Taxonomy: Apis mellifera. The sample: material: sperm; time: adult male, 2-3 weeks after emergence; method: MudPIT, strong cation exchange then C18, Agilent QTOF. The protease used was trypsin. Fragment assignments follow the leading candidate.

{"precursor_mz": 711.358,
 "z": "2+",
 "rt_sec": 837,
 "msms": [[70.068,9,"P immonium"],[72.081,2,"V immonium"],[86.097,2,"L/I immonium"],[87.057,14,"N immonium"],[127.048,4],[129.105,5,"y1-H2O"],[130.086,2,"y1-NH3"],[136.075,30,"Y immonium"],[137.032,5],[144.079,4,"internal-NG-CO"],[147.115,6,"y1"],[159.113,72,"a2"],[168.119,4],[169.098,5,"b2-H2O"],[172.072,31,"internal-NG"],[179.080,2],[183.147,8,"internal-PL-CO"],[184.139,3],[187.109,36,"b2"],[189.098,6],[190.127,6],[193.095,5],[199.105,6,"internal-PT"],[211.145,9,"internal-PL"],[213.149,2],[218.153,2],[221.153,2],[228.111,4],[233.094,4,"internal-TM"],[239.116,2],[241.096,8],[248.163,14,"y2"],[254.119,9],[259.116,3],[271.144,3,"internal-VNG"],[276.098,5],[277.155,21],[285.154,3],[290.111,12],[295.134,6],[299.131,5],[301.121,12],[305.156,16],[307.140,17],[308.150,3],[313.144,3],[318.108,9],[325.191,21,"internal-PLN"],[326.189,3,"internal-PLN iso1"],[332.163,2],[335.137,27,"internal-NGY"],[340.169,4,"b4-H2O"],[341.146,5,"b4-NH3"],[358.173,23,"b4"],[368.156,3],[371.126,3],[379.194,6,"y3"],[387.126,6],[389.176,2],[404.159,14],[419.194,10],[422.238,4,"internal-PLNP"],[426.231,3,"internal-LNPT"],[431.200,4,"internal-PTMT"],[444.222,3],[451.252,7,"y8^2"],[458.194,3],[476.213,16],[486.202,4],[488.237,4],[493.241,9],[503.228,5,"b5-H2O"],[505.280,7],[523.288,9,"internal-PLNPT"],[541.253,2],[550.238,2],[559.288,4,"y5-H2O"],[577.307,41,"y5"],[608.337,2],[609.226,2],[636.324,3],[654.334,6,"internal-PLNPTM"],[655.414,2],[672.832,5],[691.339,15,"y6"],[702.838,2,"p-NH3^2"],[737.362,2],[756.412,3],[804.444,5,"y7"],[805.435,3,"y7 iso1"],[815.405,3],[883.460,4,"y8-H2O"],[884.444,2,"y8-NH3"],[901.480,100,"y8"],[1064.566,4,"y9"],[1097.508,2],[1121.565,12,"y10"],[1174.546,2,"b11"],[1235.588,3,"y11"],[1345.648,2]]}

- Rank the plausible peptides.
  {"SVNGYPLNPTMTK": 0.99}

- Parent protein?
  arginine kinase (LOC409807, A0A7M7IEQ0), residues 147 to 159.